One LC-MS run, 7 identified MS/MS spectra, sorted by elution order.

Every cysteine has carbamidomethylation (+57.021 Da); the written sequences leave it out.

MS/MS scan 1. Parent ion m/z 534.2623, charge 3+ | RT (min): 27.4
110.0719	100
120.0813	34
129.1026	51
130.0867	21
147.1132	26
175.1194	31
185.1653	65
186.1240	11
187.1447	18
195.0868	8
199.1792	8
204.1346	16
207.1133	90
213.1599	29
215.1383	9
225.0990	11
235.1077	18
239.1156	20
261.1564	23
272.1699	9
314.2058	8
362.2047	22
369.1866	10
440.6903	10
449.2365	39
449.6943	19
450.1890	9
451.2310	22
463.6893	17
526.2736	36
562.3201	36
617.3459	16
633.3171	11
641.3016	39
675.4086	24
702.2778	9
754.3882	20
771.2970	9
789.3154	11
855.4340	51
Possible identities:
1) SFTHNDSHLISTGGK: 99%
Marked peaks:
y1+ 147.1132
y2+ 204.1346
y3+ 261.1564
y4+ 362.2047
y5+ 449.2365
y6+ 562.3201
y7+ 675.4086
y12++ 633.3171
b2+ 235.1077
b7+ 789.3154
b8++ 463.6893
y1-H2O+ 129.1026
y1-NH3+ 130.0867
y2-H2O+ 186.1240
a2+ 207.1133
internal SH 225.0990
internal TH 239.1156
internal LIS 314.2058
imm H 110.0719
imm F 120.0813

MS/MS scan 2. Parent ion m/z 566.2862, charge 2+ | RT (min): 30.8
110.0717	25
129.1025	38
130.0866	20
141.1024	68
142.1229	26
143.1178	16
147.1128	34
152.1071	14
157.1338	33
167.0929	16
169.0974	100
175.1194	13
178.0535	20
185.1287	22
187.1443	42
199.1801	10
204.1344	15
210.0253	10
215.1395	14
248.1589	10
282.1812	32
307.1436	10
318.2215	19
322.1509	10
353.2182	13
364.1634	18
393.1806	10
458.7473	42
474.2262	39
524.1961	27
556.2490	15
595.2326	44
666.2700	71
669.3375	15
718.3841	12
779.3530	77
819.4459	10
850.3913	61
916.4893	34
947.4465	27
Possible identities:
1) LAPALAACGCK: 99%
Marked peaks:
y1+ 147.1128
y2+ 307.1436
y3+ 364.1634
y4+ 524.1961
y5+ 595.2326
y6+ 666.2700
y7+ 779.3530
y8+ 850.3913
y9+ 947.4465
y9++ 474.2262
b2+ 185.1287
b3+ 282.1812
b4+ 353.2182
y1-H2O+ 129.1025
y1-NH3+ 130.0866
a2+ 157.1338
internal AP-CO 141.1024
internal AP 169.0974

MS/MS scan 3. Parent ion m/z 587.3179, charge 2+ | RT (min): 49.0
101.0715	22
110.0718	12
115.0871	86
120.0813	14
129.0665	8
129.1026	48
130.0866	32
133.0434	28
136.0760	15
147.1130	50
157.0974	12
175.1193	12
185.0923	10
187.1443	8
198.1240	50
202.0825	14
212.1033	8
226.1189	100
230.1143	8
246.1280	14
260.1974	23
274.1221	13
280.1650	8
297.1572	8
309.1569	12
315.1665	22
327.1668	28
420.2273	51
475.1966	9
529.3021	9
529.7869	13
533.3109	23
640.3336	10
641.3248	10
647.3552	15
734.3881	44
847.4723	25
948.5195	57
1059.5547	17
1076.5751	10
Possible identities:
1) PQTLSNLCLK: 99%
Marked peaks:
y1+ 147.1130
y2+ 260.1974
y3+ 420.2273
y4+ 533.3109
y5+ 647.3552
y6+ 734.3881
y7+ 847.4723
y8+ 948.5195
y9+ 1076.5751
b2+ 226.1189
b3+ 327.1668
b6+ 641.3248
y1-H2O+ 129.1026
y1-NH3+ 130.0866
y9-NH3+ 1059.5547
y9-H2O++ 529.7869
b3-H2O+ 309.1569
a2+ 198.1240
internal SN 202.0825
internal QT-H2O 212.1033
internal QT 230.1143
internal LC-CO 246.1280
internal LC 274.1221
internal LSN-H2O 297.1572
internal LSN 315.1665
internal SNLC 475.1966
imm Q 101.0715
imm C(cam) 133.0434

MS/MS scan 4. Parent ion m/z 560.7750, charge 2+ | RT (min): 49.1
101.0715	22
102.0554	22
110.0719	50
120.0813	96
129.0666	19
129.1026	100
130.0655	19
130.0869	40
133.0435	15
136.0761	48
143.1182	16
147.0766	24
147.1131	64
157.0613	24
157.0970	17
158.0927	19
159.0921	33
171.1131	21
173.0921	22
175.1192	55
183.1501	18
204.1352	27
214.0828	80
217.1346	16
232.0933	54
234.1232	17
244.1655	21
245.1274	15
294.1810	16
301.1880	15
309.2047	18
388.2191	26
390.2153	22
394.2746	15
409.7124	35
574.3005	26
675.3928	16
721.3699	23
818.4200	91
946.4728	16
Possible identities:
1) SSGAPFWSGPK: 99%
Marked peaks:
y1+ 147.1131
y2+ 244.1655
y3+ 301.1880
y4+ 388.2191
y5+ 574.3005
y6+ 721.3699
y7+ 818.4200
y7++ 409.7124
y9+ 946.4728
b3+ 232.0933
y1-H2O+ 129.1026
y1-NH3+ 130.0869
b2-H2O+ 157.0613
b3-H2O+ 214.0828
a2+ 147.0766
internal GA-CO 101.0715
internal GA 129.0666
internal PF-CO 217.1346
internal PF 245.1274
imm F 120.0813
imm W 159.0921

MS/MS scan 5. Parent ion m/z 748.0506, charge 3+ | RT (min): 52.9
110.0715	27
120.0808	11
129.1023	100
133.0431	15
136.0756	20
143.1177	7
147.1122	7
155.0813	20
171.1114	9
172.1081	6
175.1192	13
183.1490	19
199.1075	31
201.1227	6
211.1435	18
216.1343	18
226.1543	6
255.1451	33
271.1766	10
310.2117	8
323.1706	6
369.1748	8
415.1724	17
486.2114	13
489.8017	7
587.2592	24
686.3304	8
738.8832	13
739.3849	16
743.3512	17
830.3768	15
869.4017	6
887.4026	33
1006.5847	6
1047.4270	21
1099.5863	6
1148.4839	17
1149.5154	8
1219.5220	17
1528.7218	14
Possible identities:
1) [Carbamyl]-KVDLSKPLVATCGSGVTACHV: 99%
Marked peaks:
y2+ 255.1451
y3+ 415.1724
y4+ 486.2114
y5+ 587.2592
y6+ 686.3304
y7+ 743.3512
y8+ 830.3768
y9+ 887.4026
y10+ 1047.4270
y11+ 1148.4839
y12+ 1219.5220
y15+ 1528.7218
b1+ 172.1081
b2+ 271.1766
y9-H2O+ 869.4017
b3-NH3+ 369.1748
b9-NH3+ 1006.5847
internal VA-CO 143.1177
internal VA 171.1114
internal PL-CO 183.1490
internal LS 201.1227
internal PL 211.1435
internal SK 216.1343
internal KP 226.1543
internal PLV 310.2117
imm H 110.0715
imm C(cam) 133.0431

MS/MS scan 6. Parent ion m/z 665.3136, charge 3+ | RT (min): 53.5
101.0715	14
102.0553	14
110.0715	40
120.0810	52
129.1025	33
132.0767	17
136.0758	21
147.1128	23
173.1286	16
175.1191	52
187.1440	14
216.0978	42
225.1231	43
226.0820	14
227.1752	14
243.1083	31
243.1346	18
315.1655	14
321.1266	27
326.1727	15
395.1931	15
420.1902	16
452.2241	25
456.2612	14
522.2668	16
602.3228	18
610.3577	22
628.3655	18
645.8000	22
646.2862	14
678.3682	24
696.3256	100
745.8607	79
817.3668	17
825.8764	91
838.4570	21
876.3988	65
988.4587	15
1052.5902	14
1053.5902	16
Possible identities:
1) [Acetyl]-SLTCVTSSHWDRPYSR: 99%
Marked peaks:
y1+ 175.1191
y4+ 522.2668
y5+ 678.3682
y10++ 645.8000
y11++ 696.3256
y12++ 745.8607
y13++ 825.8764
y14++ 876.3988
b2+ 243.1346
y13-NH3++ 817.3668
b2-H2O+ 225.1231
b3-H2O+ 326.1727
a1+ 102.0553
imm H 110.0715
imm Y 136.0758

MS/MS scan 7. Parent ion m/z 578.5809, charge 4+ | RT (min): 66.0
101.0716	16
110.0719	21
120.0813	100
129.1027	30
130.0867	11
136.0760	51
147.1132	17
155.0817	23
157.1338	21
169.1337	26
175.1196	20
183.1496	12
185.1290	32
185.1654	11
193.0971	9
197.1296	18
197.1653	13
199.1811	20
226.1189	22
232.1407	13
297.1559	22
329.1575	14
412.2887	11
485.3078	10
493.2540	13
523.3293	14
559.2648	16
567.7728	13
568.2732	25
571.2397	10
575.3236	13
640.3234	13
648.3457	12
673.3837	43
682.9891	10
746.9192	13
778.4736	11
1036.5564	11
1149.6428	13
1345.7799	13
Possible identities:
1) LALPGAPAQFPVLEEHRPLQK: 90%
Marked peaks:
y1+ 147.1132
y4+ 485.3078
y6+ 778.4736
y8+ 1036.5564
y9+ 1149.6428
y9++ 575.3236
y11++ 673.3837
y12++ 746.9192
b2+ 185.1290
b6+ 523.3293
y1-H2O+ 129.1027
y1-NH3+ 130.0867
a2+ 157.1338
internal PG 155.0817
internal PV-CO 169.1337
internal PV 197.1296
internal PGA 226.1189
internal PAQ 297.1559
imm Q 101.0716
imm H 110.0719
imm F 120.0813

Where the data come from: The sample is from Homo sapiens. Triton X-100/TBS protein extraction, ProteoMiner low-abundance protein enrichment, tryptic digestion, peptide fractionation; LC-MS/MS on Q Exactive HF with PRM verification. Sample conditions: material: liver tissue; method: LC-MS/MS, Q Exactive HF. The technique used to fragment the peptides was HCD.